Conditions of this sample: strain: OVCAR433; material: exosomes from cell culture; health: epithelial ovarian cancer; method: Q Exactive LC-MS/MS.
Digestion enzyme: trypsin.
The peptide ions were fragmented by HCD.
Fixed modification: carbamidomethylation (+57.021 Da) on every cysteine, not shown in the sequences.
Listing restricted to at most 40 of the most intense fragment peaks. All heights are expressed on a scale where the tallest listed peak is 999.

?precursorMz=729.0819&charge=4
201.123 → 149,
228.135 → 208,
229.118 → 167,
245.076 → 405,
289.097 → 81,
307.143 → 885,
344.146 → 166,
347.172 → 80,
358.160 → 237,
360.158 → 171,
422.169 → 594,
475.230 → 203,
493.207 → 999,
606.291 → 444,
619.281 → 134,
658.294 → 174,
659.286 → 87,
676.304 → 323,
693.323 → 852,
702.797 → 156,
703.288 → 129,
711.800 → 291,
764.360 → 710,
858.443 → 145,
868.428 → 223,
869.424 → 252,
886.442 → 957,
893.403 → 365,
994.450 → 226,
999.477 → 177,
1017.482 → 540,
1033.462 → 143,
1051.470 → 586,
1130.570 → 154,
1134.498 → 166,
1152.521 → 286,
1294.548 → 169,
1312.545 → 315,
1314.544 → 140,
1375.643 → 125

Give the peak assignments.
y2 at 307.143, y3 at 422.169, y4 at 493.207, y5 at 606.291, y6 at 693.323, y7 at 764.360, y8 at 893.403, y9 at 994.450, y10 at 1051.470, y11 at 1152.521, y12 at 1312.545, b4 at 347.172, b5 at 475.230, b7 at 619.281, b8 at 676.304, b10 at 886.442, b11 at 1017.482, b12 at 1130.570, y10-H2O at 1033.462, y12-H2O at 1294.548, y13-H2O^2 at 711.800, b8-H2O at 658.294, b10-H2O at 868.428, b11-H2O at 999.477, a10 at 858.443, internal SL at 201.123, internal VQ at 228.135, internal LD at 229.118, internal DE at 245.076, internal QC at 289.097, internal DEV at 344.146, internal LDE at 358.160, internal MLD at 360.158

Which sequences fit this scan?
AAFGQGSGPIMLDEVQCTGTEASLADCK
How sure: high, 99%

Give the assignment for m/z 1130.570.
Identity of m/z 1130.570: b12 - the first 12 residues (AAFGQGSGPIML), charge 1+.

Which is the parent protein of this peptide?
Galectin-3-binding protein (LGALS3BP, Q08380), residues 77 to 104.